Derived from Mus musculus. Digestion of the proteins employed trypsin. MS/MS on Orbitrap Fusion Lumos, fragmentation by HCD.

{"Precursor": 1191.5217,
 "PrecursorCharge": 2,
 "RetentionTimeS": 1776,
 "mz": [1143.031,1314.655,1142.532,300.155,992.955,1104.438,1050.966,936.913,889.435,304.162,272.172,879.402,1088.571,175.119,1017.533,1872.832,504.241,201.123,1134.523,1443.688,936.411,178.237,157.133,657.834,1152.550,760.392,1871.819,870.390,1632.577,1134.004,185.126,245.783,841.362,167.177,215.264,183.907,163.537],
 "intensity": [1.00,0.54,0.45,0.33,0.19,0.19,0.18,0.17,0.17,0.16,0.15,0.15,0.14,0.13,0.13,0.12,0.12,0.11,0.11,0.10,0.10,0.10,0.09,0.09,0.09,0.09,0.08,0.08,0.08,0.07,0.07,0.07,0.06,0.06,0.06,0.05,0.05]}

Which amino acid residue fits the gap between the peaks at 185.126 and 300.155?
Gap 115.029: aspartate (D), residue mass 115.027.

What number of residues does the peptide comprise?
Number of residues: 20.

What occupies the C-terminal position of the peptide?
Arginine [R].

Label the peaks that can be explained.
y1 175.119
y2 304.162
y4 504.241
y6 760.392
y7 889.435
y8 1017.533
y9 1088.571
y11 1314.655
y11++ 657.834
y12 1443.688
b2 185.126
b3 300.155
y16-H3PO4 1871.819
y16-H3PO4++ 936.411
y17-H3PO4++ 992.955
b8-H3PO4 841.362
a2 157.133
parent-H3PO4++ 1142.532
y16-H3PO4++ isotope 936.913
parent-H3PO4++ isotope 1143.031
y16-H3PO4 isotope 1872.832

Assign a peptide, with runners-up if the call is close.
ALDIDS(+79.97)DEEPEAKEQKAEER
Match probability: 0.99

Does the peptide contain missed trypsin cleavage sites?
Cleavage was missed after K13 and K16, for a total of 2.

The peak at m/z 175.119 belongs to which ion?
m/z 175.119 is y1: the last residue (R), charge 1+.

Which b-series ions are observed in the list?
b2 and b3.

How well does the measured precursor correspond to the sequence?
+0.7 ppm, based on a calculated m/z of 1191.5209.